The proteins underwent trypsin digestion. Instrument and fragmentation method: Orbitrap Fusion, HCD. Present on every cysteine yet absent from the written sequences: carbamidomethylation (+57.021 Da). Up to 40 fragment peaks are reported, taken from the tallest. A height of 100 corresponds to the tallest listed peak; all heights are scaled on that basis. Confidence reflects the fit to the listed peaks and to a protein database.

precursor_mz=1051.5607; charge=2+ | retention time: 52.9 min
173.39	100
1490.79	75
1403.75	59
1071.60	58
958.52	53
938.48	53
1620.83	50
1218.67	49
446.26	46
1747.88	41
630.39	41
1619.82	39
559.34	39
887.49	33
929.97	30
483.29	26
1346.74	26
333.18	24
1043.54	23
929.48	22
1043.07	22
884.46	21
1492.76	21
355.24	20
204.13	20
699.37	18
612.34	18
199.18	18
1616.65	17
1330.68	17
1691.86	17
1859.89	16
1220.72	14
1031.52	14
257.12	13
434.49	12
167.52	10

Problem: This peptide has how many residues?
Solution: 21 residues long.

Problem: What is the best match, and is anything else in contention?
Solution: IIQGAESGQFLADAAALLEGK
Conf.: high

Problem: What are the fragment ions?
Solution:
204.13  y2
333.18  y3
446.26  y4
559.34  y5
630.39  y6
887.49  y9
958.52  y10
1071.60  y11
1218.67  y12
1346.74  y13
1403.75  y14
1490.79  y15
1619.82  y16
1747.88  y18
938.48  y19^2
355.24  b3
483.29  b5
612.34  b6
699.37  b7
884.46  b9
1031.52  b10
1330.68  b13
929.48  y19-H2O^2
929.97  y19-NH3^2
199.18  a2
257.12  internal-QGA
1620.83  y16 M+1

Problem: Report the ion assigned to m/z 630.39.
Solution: Ion: y6. m/z: 630.39. Corresponds to the last 6 residues (ALLEGK), charge 1+.

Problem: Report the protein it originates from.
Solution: Multifunctional 2-oxoglutarate metabolism enzyme (kgd, A0A0D8FS52), residues 374 to 394.

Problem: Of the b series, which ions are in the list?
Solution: b3, b5, b6, b7, b9, b10 and b13.

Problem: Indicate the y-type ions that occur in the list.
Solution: y2, y3, y4, y5, y6, y9, y10, y11, y12, y13, y14, y15, y16, y18 and y19.